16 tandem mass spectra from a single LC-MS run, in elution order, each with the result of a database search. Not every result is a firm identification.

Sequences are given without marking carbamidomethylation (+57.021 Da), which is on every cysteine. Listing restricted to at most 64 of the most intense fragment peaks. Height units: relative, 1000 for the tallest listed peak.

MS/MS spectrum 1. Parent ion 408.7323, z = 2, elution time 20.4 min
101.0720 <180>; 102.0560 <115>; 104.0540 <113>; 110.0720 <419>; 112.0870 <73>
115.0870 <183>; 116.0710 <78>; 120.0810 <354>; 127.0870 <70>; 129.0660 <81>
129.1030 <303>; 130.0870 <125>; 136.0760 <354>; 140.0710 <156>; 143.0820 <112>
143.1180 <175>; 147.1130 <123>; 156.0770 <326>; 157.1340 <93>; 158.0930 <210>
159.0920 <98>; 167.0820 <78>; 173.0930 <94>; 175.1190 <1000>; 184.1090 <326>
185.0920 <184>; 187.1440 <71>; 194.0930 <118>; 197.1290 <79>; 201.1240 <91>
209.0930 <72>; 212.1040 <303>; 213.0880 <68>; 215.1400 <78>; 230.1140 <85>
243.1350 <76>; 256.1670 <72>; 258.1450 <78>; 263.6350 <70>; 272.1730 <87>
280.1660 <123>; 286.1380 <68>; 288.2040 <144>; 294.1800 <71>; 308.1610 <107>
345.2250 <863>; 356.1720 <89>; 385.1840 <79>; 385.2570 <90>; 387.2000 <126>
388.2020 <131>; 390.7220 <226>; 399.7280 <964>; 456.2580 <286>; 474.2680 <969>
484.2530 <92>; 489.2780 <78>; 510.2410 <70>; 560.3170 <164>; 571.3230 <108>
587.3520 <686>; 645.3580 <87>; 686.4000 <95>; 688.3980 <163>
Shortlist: {"QTIEGLR": "fairly confident, 95%"}
Mods: none | Error: -0.1 ppm | Matched intensity: 51% | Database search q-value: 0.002 | Precursor neutral mass: 815.450 Da
Peak assignments:
ion	m/z
y1	175.1190
y2	288.2040
y3	345.2250
y4	474.2680
y5	587.3520
y5²⁺	294.1800
y6	688.3980
b2	230.1140
y1-NH3	158.0930
y4-H2O	456.2580
b2-H2O	212.1040
b2-NH3	213.0880
a1	101.0720
precursor-H2O²⁺	399.7280
int TI-CO	187.1440
int TI-H2O	197.1290
int TI	215.1400
int IE	243.1350
Imm-E	102.0560
Imm-R-NH3	112.0870

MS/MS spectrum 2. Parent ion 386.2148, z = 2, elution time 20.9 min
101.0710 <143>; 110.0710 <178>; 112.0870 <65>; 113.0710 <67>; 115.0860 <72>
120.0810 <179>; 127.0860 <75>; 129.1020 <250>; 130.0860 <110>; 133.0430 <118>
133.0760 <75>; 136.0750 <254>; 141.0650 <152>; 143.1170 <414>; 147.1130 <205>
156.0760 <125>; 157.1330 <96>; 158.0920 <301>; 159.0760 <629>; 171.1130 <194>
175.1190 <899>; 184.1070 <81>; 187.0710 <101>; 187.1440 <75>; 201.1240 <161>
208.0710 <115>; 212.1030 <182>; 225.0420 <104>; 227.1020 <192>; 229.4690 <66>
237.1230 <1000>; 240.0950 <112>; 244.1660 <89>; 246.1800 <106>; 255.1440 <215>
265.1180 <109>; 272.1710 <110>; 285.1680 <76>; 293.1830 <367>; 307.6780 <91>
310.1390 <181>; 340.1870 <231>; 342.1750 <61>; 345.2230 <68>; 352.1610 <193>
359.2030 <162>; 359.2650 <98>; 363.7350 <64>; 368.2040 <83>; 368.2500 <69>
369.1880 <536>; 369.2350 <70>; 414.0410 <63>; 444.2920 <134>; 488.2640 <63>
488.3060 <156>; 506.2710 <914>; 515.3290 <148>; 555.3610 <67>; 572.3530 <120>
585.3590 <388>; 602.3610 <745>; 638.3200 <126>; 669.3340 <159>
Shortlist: {"DAPELVK": "fairly confident, 85%"}
Mods: none | Error: -3.1 ppm | Matched intensity: 19% | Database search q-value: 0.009 | Taxon: Mycobacterium tuberculosis | Precursor neutral mass: 770.415 Da
Peak assignments:
ion	m/z
y1	147.1130
y2	246.1800
y3	359.2650
y4	488.3060
y5	585.3590
y5²⁺	293.1830
b2	187.0710
y1-H2O	129.1020
y1-NH3	130.0860
a2	159.0760

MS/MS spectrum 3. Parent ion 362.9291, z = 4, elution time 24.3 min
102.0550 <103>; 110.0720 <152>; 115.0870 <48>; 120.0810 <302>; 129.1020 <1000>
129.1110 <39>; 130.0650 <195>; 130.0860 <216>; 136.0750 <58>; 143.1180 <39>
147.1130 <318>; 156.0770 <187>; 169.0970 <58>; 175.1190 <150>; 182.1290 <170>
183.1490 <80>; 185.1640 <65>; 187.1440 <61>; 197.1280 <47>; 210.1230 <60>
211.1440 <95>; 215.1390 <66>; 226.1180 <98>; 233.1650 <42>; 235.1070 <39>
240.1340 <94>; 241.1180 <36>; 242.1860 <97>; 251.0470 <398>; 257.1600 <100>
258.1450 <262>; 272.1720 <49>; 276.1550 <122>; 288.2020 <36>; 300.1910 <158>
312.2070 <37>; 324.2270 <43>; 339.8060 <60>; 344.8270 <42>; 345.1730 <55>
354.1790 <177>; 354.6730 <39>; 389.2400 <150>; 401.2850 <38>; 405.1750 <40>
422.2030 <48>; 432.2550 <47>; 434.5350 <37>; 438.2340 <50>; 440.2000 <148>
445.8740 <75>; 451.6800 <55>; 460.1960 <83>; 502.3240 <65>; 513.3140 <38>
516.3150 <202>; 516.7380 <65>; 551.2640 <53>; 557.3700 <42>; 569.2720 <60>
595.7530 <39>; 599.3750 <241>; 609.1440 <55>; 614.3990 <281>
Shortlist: no confident match
Precursor neutral mass: 1447.687 Da

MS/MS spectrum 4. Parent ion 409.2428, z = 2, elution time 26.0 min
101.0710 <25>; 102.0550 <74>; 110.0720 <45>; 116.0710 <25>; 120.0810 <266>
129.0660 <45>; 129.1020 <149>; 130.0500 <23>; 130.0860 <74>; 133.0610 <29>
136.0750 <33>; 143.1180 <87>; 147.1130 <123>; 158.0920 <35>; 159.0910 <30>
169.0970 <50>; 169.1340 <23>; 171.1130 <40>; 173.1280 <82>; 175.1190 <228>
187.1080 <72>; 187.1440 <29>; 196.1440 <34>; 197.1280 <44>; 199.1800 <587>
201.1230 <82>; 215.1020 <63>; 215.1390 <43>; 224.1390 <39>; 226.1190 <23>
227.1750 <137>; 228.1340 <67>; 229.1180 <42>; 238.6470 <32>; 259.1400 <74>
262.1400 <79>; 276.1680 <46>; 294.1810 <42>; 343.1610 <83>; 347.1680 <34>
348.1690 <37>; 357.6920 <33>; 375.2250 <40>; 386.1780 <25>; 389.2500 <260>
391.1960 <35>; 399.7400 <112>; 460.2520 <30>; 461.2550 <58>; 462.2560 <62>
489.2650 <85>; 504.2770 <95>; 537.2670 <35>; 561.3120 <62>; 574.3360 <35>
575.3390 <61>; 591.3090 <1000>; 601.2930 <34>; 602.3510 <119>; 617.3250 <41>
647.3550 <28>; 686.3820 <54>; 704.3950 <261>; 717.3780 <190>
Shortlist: {"LLSDITR": "fairly confident, 90%", "LLSDLTR": "doubtful, 10%"}
Mods: none | Error: +0.6 ppm | Matched intensity: 52% | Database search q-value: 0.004 | Precursor neutral mass: 816.471 Da
Peak assignments under the best match:
ion	m/z
y1	175.1190
y2	276.1680
y3	389.2500
y4	504.2770
y5	591.3090
y6	704.3950
b2	227.1750
y1-NH3	158.0920
y2-NH3	259.1400
y6-H2O	686.3820
a2	199.1800
int LS-CO	173.1280
int IT-CO	187.1440
int IT-H2O	197.1280
int LS	201.1230
int IT	215.1390
int DI	229.1180
Likely interfering peptide: VDLNLDK (2+, m/z 408.73): y1 147.1130, b2 215.1020, y2 262.1400, y3 375.2250, y4 489.2650, y5 602.3510, y6 717.3780

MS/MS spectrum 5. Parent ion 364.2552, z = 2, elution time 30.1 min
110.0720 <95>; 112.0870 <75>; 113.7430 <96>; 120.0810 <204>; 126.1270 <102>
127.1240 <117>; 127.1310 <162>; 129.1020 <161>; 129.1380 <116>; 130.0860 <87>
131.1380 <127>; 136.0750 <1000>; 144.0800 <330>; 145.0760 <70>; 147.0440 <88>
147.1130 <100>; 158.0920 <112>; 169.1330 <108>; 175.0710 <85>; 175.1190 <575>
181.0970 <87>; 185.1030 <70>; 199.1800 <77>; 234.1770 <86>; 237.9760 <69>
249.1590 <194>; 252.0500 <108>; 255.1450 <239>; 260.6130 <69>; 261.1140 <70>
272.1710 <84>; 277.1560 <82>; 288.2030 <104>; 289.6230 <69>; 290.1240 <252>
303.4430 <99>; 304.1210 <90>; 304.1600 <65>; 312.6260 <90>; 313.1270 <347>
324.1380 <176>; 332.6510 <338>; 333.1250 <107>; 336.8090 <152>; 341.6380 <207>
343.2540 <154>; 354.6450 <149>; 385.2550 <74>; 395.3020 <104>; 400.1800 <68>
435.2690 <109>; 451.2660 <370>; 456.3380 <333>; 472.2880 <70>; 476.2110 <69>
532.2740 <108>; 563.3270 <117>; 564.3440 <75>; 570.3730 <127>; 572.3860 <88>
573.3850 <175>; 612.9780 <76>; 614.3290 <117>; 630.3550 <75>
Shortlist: none found
Precursor neutral mass: 726.496 Da

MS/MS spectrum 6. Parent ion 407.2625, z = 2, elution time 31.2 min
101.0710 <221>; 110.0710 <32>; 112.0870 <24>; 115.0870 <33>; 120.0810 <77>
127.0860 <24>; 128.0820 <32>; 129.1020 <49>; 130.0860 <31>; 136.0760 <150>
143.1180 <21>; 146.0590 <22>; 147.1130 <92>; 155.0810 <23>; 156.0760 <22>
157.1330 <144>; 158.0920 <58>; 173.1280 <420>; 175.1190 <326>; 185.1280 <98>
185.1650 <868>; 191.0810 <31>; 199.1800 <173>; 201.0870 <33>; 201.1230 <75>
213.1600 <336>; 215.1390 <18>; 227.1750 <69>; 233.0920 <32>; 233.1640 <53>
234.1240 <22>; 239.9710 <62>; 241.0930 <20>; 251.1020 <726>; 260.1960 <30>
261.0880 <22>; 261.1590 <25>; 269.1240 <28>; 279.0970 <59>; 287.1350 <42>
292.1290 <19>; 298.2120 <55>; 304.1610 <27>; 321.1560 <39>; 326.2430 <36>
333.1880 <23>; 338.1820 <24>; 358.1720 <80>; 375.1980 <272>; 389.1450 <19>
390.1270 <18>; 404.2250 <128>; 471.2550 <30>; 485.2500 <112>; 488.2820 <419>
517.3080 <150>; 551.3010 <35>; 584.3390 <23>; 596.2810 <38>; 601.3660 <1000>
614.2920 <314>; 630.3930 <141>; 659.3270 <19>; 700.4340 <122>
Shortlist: {"LVIIAER": "fairly confident, 95%"}
Mods: none | Error: -1.9 ppm | Matched intensity: 55% | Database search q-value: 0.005 | Precursor neutral mass: 812.510 Da
Peak assignments:
ion	m/z
y1	175.1190
y2	304.1610
y3	375.1980
y4	488.2820
y5	601.3660
y6	700.4340
b2	213.1600
b3	326.2430
y1-NH3	158.0920
y2-NH3	287.1350
y3-NH3	358.1720
y4-NH3	471.2550
y5-NH3	584.3390
a2	185.1650
int IA-CO	157.1330
int IA	185.1280
int II-CO	199.1800
int AE	201.0870
int II	227.1750
int IIA	298.2120
Imm-R-NH3	112.0870

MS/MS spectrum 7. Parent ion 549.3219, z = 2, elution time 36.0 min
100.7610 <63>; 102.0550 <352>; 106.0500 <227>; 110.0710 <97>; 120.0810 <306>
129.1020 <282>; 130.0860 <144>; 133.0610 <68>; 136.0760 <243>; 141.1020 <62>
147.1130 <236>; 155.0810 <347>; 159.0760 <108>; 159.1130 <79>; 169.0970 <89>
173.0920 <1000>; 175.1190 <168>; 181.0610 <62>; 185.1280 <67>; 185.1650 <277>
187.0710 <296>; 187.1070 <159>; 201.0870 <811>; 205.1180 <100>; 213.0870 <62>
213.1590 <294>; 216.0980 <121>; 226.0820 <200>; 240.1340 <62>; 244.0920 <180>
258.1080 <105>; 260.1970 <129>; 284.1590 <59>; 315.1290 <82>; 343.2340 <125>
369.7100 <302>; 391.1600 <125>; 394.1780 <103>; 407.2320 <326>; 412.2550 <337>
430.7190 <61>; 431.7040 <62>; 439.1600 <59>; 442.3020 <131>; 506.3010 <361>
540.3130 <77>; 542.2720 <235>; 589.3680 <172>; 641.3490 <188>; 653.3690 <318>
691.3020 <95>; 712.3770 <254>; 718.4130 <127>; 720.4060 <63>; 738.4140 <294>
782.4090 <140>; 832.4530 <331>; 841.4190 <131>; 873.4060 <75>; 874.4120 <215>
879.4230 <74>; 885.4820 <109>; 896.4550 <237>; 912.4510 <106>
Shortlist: {"IVFPTGAPPAK": "fairly confident, 95%"}
Mods: none | Error: +1.1 ppm | Matched intensity: 22% | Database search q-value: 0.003 | Taxon: Mycobacterium tuberculosis | Precursor neutral mass: 1096.629 Da
Peak assignments:
ion	m/z
y1	147.1130
y4	412.2550
y6	540.3130
y8	738.4140
y8²⁺	369.7100
y9	885.4820
b2	213.1590
y1-H2O	129.1020
y1-NH3	130.0860
y8-H2O	720.4060
a2	185.1650
Imm-F	120.0810

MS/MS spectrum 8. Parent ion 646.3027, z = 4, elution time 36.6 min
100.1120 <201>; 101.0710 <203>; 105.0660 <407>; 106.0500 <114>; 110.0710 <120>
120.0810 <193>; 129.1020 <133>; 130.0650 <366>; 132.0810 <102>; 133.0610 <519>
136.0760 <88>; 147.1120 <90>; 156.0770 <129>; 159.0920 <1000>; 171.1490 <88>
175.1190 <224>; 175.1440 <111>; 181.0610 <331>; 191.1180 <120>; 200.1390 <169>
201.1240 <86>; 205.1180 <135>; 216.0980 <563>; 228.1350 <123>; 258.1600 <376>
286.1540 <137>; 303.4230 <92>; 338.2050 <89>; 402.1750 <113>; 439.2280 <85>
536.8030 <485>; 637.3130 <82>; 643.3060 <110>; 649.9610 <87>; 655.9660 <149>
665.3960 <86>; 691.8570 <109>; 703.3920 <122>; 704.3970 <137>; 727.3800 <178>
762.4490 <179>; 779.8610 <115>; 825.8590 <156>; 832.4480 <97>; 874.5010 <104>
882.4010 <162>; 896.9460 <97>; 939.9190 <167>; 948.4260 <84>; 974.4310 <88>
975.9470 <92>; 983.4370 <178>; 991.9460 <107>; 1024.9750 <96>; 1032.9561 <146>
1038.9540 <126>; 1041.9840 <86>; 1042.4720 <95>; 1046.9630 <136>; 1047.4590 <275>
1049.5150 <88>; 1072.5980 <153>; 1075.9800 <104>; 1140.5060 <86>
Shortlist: no reliable match
Precursor neutral mass: 2581.182 Da

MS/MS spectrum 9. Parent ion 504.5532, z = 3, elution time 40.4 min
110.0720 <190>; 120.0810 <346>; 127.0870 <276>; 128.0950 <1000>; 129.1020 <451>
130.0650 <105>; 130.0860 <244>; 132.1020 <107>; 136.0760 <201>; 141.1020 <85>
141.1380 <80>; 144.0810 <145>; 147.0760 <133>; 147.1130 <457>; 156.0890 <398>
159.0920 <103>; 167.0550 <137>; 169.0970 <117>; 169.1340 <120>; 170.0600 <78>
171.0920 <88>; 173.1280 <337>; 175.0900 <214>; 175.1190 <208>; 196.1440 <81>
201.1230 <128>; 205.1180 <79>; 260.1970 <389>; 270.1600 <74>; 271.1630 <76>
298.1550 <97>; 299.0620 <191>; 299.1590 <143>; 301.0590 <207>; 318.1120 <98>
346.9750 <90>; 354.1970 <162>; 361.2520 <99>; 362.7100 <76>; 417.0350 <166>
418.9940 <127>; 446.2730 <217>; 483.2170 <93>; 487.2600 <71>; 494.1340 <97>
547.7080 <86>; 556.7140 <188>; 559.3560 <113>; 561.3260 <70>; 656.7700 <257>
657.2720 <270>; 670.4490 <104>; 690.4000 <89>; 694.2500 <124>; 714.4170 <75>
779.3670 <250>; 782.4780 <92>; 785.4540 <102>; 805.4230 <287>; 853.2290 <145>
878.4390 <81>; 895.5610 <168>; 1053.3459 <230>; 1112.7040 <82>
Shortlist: unknown
Precursor neutral mass: 1510.638 Da

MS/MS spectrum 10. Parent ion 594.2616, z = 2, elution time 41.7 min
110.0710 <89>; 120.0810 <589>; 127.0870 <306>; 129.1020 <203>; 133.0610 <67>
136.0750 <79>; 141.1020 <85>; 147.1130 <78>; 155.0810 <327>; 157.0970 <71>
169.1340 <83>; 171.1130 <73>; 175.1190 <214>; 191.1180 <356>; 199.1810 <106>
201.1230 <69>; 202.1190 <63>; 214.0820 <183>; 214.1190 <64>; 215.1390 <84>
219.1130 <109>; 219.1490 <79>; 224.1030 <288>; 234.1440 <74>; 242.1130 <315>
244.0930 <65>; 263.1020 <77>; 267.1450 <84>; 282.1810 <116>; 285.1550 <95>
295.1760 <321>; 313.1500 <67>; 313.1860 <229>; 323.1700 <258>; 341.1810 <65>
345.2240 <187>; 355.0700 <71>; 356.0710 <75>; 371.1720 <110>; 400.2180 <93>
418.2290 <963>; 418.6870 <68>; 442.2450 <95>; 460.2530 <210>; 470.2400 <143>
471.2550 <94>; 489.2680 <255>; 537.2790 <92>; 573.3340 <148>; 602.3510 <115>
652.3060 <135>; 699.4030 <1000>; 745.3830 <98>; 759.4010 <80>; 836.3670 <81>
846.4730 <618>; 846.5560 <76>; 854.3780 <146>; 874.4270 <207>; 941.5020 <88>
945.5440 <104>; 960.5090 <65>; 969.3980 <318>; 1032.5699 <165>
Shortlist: no reliable match
Precursor neutral mass: 1186.509 Da
Seems to contain ions of: GPSVFPLAPSSK (2+, m/z 593.83): y1 147.1130, b2 155.0810, y2 234.1440, b3 242.1130, b4 341.1810, y4 418.2290, y5 489.2680, y6 602.3510, y7 699.4030, y8 846.4730, y9 945.5440, y10 1032.5699

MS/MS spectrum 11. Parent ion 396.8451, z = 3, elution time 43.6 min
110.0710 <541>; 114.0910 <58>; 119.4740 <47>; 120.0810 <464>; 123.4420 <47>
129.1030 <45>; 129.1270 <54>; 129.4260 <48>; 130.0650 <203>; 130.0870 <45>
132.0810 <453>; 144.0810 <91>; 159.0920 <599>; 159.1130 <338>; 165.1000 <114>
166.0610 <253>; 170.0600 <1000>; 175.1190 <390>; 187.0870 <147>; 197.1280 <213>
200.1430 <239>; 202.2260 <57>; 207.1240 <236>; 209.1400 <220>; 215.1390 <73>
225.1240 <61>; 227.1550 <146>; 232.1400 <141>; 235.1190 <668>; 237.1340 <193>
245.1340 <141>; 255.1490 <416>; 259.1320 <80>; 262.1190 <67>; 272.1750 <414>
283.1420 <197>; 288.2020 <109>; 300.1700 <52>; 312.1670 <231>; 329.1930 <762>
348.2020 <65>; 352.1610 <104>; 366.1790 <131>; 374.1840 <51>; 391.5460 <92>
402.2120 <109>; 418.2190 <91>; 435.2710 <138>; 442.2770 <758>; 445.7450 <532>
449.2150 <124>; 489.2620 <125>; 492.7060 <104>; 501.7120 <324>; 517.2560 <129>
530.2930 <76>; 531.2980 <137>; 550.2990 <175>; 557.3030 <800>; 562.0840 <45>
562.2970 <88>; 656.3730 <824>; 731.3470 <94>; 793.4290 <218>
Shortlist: unidentified
Precursor neutral mass: 1187.513 Da
Seems to contain ions of: WLPHVDIPGR (3+, m/z 397.22): y1 175.1190, y2 232.1400, b2 300.1700, y3 329.1930, y4 442.2770, y5 557.3030, y6 656.3730, y7 793.4290

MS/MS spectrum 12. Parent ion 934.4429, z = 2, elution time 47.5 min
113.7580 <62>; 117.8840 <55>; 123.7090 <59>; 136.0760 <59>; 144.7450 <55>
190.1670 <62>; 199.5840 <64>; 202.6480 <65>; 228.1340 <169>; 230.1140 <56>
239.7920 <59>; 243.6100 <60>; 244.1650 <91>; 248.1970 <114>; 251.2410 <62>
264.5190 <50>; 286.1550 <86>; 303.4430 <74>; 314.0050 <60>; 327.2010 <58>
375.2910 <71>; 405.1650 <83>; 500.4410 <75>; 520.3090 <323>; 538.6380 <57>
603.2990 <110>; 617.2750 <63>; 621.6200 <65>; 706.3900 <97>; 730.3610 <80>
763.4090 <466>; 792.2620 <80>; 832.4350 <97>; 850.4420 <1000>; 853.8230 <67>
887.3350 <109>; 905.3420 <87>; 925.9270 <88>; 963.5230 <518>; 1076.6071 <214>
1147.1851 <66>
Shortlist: no peptide assigned
Precursor neutral mass: 1866.871 Da

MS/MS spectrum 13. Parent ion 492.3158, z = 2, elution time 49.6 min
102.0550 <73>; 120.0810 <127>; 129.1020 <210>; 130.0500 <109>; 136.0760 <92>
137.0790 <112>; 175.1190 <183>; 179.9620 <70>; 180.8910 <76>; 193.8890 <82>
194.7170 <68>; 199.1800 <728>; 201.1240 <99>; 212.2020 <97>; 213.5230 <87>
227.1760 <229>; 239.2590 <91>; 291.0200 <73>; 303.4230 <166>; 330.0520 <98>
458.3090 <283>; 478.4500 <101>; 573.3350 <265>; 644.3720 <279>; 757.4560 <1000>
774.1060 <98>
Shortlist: {"LILADAIVR": "fairly confident, 95%"}
Mods: none | Error: -0.5 ppm | Matched intensity: 61% | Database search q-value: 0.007 | Taxon: Mycobacterium tuberculosis | Precursor neutral mass: 982.617 Da
Peak assignments:
ion	m/z
y1	175.1190
y4	458.3090
y5	573.3350
y6	644.3720
y7	757.4560
b2	227.1760
a2	199.1800

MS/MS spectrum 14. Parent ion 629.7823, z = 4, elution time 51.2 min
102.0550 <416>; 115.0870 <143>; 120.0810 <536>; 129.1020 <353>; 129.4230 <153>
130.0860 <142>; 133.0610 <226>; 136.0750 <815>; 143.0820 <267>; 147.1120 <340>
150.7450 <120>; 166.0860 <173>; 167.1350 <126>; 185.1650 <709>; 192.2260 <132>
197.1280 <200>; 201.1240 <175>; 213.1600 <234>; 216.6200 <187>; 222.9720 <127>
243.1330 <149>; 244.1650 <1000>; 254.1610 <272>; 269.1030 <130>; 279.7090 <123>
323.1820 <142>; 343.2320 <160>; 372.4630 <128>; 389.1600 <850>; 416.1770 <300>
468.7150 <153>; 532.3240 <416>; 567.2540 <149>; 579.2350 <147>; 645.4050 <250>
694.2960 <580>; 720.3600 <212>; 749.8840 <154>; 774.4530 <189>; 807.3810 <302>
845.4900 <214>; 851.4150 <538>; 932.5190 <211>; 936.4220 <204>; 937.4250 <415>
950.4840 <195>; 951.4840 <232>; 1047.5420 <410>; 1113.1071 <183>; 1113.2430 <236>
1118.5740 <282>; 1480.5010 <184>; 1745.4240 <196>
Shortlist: no reliable match
Precursor neutral mass: 2515.100 Da

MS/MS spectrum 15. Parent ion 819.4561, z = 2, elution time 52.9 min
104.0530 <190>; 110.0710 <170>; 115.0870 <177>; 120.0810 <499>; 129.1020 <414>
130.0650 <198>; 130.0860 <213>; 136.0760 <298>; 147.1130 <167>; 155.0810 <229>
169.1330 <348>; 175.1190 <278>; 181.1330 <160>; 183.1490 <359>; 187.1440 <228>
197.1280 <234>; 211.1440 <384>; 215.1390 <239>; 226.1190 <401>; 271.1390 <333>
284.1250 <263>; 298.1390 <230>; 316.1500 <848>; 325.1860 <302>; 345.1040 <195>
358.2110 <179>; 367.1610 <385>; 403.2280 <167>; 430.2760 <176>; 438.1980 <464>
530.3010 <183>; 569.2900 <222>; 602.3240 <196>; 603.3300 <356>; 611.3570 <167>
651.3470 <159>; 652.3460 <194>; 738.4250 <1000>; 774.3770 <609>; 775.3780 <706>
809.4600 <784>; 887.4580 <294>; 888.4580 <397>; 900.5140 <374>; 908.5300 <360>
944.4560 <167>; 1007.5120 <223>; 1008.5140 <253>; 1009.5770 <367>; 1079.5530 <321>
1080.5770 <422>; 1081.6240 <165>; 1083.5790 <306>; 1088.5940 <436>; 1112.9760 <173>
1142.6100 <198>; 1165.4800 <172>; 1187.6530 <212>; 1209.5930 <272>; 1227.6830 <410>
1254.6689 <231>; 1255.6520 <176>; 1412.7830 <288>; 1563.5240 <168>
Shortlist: {"AEPIFATVAPGVAAAPR": "fairly confident, 90%"}
Mods: none | Error: +2.4 ppm | Matched intensity: 20% | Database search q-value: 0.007 | Taxon: Mycobacterium tuberculosis | Precursor neutral mass: 1636.898 Da
Peak assignments:
ion	m/z
y1	175.1190
y8	738.4250
y9	809.4600
y10	908.5300
y11	1009.5770
y13	1227.6830
b3	298.1390
Imm-F	120.0810

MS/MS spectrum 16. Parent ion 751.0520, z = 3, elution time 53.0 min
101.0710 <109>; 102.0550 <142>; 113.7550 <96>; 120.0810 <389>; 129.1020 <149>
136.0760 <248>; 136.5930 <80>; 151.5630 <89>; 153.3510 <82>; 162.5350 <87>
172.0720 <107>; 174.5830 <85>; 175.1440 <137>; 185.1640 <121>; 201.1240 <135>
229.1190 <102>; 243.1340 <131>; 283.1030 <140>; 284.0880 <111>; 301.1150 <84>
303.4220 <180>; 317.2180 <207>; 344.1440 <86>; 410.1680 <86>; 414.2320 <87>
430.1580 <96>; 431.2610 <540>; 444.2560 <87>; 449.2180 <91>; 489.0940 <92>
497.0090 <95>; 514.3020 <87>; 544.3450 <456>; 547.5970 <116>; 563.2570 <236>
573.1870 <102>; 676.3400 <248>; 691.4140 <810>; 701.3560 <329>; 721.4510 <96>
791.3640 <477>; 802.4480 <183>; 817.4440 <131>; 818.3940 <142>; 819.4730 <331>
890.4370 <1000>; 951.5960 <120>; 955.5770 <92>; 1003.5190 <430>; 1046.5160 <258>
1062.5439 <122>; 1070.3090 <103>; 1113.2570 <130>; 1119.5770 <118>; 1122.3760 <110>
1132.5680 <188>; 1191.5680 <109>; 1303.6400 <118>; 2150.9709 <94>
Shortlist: unidentified
Precursor neutral mass: 2250.134 Da

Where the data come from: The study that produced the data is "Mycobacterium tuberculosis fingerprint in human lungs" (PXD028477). Organisms in this study: Homo sapiens and Mycobacterium tuberculosis H37Rv. EBC lyophilised; 35 µg protein in 5% SDS, TCEP/chloroacetamide, S-Trap trypsin digestion; nanoLC C18 50 cm, 60 min gradient, Q Exactive HF-X DDA top12 HCD; Mascot search against human and M. tuberculosis H37Rv. The sample: material: exhaled breath condensate; extract: total protein, trypsin digest. Protein digestion was performed with trypsin. Instrument used: Q Exactive HF-X.